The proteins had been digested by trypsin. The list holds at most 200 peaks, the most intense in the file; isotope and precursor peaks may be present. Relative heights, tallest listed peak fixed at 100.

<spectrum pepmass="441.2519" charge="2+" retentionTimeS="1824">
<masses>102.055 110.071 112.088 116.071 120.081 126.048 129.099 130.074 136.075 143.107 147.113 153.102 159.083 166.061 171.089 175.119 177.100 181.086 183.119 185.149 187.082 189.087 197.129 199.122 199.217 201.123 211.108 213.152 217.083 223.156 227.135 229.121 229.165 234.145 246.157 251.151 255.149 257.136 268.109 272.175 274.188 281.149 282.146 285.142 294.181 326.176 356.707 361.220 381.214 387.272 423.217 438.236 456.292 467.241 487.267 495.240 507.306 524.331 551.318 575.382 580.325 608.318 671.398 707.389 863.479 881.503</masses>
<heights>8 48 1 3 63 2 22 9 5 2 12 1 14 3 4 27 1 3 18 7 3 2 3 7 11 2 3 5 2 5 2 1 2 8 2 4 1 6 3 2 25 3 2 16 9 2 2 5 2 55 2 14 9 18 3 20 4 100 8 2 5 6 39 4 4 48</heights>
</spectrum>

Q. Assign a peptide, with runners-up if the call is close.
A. [Gln->pyro-Glu]-QVFHIVR
ID confidence: 98%
Competing matches: none

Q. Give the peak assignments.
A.
imm H: 110.071
imm R-NH3: 112.088
imm F: 120.081
y(1): 175.119
b(2): 211.108
int(HI-CO): 223.156
int(HI): 251.151
y(2): 274.188
y(3): 387.272
a(4): 467.241
b(4): 495.240
y(4)-NH3: 507.306
y(4): 524.331
a(5): 580.325
b(5): 608.318
y(5): 671.398
b(6): 707.389
prec: 881.503

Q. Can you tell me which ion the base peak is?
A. Peak m/z 524.331 -> y(4): the last 4 residues (HIVR), charge 1+.

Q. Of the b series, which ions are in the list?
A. b2, b4, b5 and b6.

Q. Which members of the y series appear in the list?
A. y1, y2, y3, y4 and y5.

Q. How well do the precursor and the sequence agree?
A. Theoretical m/z 441.2532; mass error -3.0 ppm.